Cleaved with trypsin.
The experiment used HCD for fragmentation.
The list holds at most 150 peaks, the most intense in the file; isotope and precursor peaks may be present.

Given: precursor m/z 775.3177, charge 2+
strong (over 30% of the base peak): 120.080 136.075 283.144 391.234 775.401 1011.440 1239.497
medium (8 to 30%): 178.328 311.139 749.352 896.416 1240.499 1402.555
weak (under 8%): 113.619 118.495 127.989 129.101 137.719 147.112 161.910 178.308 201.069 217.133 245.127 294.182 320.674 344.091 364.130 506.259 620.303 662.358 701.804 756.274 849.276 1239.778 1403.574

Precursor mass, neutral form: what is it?
A neutral mass of 1548.621 Da follows from (m/z − 1.00728) × 2.

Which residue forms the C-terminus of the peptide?
It is lysine (K).

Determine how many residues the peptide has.
Number of residues: 11.

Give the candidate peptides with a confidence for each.
1. FYC(nem)DFENDPFK (99%)

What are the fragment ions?
y1: 147.112
y2: 294.182
y3: 391.234
y4: 506.259
y5: 620.303
y6: 749.352
y7: 896.416
y8: 1011.440
y9: 1239.497
y10: 1402.555
b2: 311.139
y1-H2O: 129.101
a2: 283.144
int PF-CO: 217.133
int PF: 245.127
int C(nem)D: 344.091
immonium F: 120.080
immonium Y: 136.075
y9 iso1: 1240.499

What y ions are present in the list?
y1, y2, y3, y4, y5, y6, y7, y8, y9 and y10.